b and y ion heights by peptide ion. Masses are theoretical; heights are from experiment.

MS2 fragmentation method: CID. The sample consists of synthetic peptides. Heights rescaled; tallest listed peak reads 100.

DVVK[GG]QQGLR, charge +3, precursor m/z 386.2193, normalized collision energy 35
175.119 : 2 "y1"; 215.103 : 46 "b2"; 237.145 : 3 "y4++"; 278.658 : 2 "b4++"; 288.203 : 2 "y2";
301.174 : 9 "y5++"; 314.171 : 10 "b3"; 342.687 : 11 "b5++"; 345.224 : 20 "y3"; 406.717 : 10 "b6++";
422.243 : 55 "y6++"; 435.227 : 2 "b7++"; 471.778 : 100 "y7++"; 521.312 : 5 "y8++"; 556.309 : 3 "b4";
601.342 : 3 "y5"; 684.367 : 1 "b5"

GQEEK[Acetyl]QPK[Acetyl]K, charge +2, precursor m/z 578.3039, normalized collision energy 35
186.087 : 6 "b2"; 315.130 : 5 "b3"; 317.218 : 6 "y2"; 356.721 : 2 "y5++"; 414.271 : 100 "y3";
444.173 : 5 "b4"; 485.764 : 8 "y7++"; 542.330 : 21 "y4"; 549.793 : 2 "y8++"; 614.278 : 17 "b5";
712.435 : 20 "y5"; 742.337 : 47 "b6"; 839.389 : 3 "b7"; 841.478 : 18 "y6"; 970.520 : 24 "y7";
1009.495 : 2 "b8"

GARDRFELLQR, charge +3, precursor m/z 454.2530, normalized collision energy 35
175.119 : 45 "y1"; 200.601 : 2 "b4++"; 208.634 : 3 "y3++"; 265.176 : 7 "y4++"; 278.651 : 22 "b5++";
285.167 : 8 "b3"; 303.178 : 22 "y2"; 329.698 : 8 "y5++"; 352.185 : 7 "b6++"; 400.194 : 38 "b4";
403.232 : 8 "y6++"; 416.262 : 88 "y3"; 473.249 : 20 "b8++"; 481.283 : 43 "y7++"; 529.346 : 100 "y4";
538.796 : 48 "y8++"; 556.295 : 7 "b5"; 593.820 : 53 "b10++"; 616.847 : 15 "y9++"; 658.388 : 13 "y5";
805.457 : 10 "y6"

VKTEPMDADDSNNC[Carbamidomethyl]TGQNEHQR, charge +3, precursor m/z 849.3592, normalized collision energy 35
303.178 : 4 "y2"; 329.218 : 1 "b3"; 440.236 : 12 "y3"; 458.261 : 9 "b4"; 485.228 : 2 "y8++";
565.244 : 3 "y9++"; 569.279 : 5 "y4"; 595.256 : 2 "b11++"; 622.265 : 3 "y10++"; 679.287 : 3 "y11++";
683.322 : 4 "y5"; 686.354 : 2 "b6"; 709.299 : 3 "b13++"; 722.803 : 16 "y12++"; 780.316 : 14 "y13++";
789.314 : 3 "b14++"; 801.381 : 8 "b7"; 811.381 : 4 "y6"; 837.830 : 18 "y14++"; 839.838 : 5 "b15++";
868.402 : 11 "y7"; 873.348 : 15 "y15++"; 930.862 : 4 "y16++"; 969.450 : 4 "y8"; 987.445 : 5 "b9";
989.399 : 4 "b18++"; 996.382 : 6 "y17++"; 1044.908 : 97 "y18++"; 1102.472 : 6 "b10"; 1109.430 : 20 "y19++";
1122.450 : 2 "b20++"; 1129.480 : 5 "y9"; 1159.953 : 100 "y20++"; 1186.479 : 4 "b21++"; 1189.504 : 1 "b11";
1224.001 : 1 "y21++"; 1243.523 : 1 "y10"; 1303.547 : 3 "b12"; 1417.590 : 2 "b13"; 1444.598 : 3 "y12";
1559.625 : 4 "y13"; 1745.689 : 1 "y15"

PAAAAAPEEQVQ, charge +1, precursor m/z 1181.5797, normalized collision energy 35
382.208 : 2 "b5"; 453.246 : 8 "b6"; 679.341 : 7 "b8"; 729.341 : 76 "y6"; 800.378 : 21 "y7";
808.384 : 15 "b9"; 871.416 : 6 "y8"; 936.442 : 30 "b10"; 942.453 : 4 "y9"; 1013.490 : 5 "y10";
1035.510 : 100 "b11"

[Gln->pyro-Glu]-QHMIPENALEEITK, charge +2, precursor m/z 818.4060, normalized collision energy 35
249.098 : 9 "b2"; 380.139 : 25 "b3"; 493.223 : 22 "b4"; 572.298 : 1 "y10++"; 619.330 : 1 "y5";
719.318 : 1 "b6"; 732.414 : 2 "y6"; 803.451 : 1 "y7"; 904.398 : 1 "b8"; 917.494 : 2 "y8";
1046.536 : 1 "y9"; 1143.589 : 100 "y10"; 1146.525 : 1 "b10"; 1256.673 : 3 "y11"; 1387.714 : 1 "y12";
1388.651 : 2 "b12"

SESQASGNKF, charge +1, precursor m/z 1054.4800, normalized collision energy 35
408.224 : 5 "y3"; 432.173 : 4 "b4"; 465.246 : 13 "y4"; 503.210 : 16 "b5"; 552.278 : 50 "y5";
590.242 : 6 "b6"; 623.315 : 29 "y6"; 647.263 : 5 "b7"; 751.373 : 3 "y7"; 761.306 : 11 "b8";
838.405 : 100 "y8"; 889.401 : 20 "b9"

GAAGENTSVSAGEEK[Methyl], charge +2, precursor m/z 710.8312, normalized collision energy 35
257.124 : 1 "b4"; 290.171 : 8 "y2"; 386.167 : 6 "b5"; 419.214 : 3 "y3"; 476.235 : 24 "y4";
500.210 : 5 "b6"; 518.251 : 1 "y10++"; 547.272 : 18 "y5"; 582.773 : 13 "y11++"; 601.258 : 11 "b7";
611.283 : 12 "y12++"; 634.304 : 100 "y6"; 646.802 : 36 "y13++"; 688.290 : 7 "b8"; 733.373 : 34 "y7";
787.358 : 22 "b9"; 820.405 : 60 "y8"; 874.390 : 5 "b10"; 921.452 : 35 "y9"; 945.427 : 7 "b11";
1002.449 : 1 "b12"; 1035.495 : 47 "y10"; 1131.491 : 6 "b13"; 1164.538 : 8 "y11"; 1221.559 : 9 "y12";
1260.534 : 4 "b14"